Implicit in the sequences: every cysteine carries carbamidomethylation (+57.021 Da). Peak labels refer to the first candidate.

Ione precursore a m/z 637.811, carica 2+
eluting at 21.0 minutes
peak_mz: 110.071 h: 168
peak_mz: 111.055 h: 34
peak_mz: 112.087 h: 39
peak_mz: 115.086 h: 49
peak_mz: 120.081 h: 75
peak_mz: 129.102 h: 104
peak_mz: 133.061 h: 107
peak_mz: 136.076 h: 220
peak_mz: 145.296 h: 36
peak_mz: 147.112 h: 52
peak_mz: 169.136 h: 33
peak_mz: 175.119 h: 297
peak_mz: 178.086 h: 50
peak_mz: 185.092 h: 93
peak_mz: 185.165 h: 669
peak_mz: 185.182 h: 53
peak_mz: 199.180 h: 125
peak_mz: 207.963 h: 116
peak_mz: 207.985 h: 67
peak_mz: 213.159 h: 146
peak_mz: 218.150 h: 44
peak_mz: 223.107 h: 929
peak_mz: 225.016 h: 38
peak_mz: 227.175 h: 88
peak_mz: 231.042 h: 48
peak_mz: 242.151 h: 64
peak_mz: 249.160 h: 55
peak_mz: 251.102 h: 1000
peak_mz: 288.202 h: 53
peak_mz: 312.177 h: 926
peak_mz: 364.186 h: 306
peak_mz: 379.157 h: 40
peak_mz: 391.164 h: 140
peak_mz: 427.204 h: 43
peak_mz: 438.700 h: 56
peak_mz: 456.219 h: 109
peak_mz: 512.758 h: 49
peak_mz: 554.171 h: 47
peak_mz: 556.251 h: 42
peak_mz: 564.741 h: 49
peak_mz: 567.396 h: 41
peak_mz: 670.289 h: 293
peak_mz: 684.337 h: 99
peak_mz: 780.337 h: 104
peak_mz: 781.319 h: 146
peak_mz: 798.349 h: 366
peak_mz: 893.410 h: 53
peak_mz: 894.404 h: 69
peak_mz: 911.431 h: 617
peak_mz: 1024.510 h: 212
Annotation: 110.071 (imm H); 112.087 (imm R-NH3); 136.076 (imm Y); 175.119 (y1+); 199.180 (int IL-CO); 223.107 (a2+); 227.175 (int IL); 242.151 (int LQ); 251.102 (b2+); 312.177 (y2+); 364.186 (b3+); 391.164 (y6-NH3++); 427.204 (y3+); 456.219 (y7++); 512.758 (y8++); 556.251 (y4+); 670.289 (y5+); 780.337 (y6-H2O+); 781.319 (y6-NH3+); 798.349 (y6+); 894.404 (y7-NH3+); 911.431 (y7+); 1024.510 (y8+)
Likeliest peptide: SYILQNEDHR 99%
Modified residues: none | Elemental formula: C54H83N17O19 | Calculated mass: 1273.6051 Da | Backbone bonds with an ion: 8 of 9 | Neutral mass: 1273.607 Da | Order not shown by the fragments: S1-Y2

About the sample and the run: Proteins were subjected to digestion with trypsin. MS/MS on Q Exactive, fragmentation by HCD.